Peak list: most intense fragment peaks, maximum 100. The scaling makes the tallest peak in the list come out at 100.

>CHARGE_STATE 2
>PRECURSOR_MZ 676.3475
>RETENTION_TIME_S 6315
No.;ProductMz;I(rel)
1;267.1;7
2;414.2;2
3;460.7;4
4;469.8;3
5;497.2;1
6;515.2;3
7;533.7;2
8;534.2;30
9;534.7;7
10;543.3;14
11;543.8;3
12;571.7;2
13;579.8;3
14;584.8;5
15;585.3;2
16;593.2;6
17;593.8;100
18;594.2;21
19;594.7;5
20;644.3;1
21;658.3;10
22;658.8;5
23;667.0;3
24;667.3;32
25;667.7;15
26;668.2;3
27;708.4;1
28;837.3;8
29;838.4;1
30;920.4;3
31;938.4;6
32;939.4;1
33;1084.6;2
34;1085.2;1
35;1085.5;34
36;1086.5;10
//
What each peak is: 267.1 is y2 | 414.2 is y3 | 497.2 is y4-H2O | 515.2 is y4 | 667.3 is parent-H2O^2 | 708.4 is b4 | 837.3 is b5 | 838.4 is b5+i | 920.4 is b6-H2O | 938.4 is b6 | 939.4 is b6+i | 1085.5 is b7 | 1086.5 is b7+i
Suggested sequence: [TMTpro]-AFNAETFTF (prob. 99%)
Monoisotopic mass: 1350.6781 Da
Backbone bonds with an ion: 4 of 8
Measured neutral mass: 1350.680 Da
Specificity: one end was not made by the enzyme

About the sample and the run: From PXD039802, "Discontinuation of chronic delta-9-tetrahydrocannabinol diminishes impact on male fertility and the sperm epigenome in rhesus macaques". The origin of the sample is Macaca mulatta. Experimental condition: run type: fraction series; material: seminal fluid; mixed conditions: pre-THC, moderate THC, heavy THC and post-discontinuation samples plus pooled reference. The enzyme used for digestion was trypsin. Data were collected on Orbitrap Fusion. Fragments were measured at unit resolution, so match them within 0.5 m/z.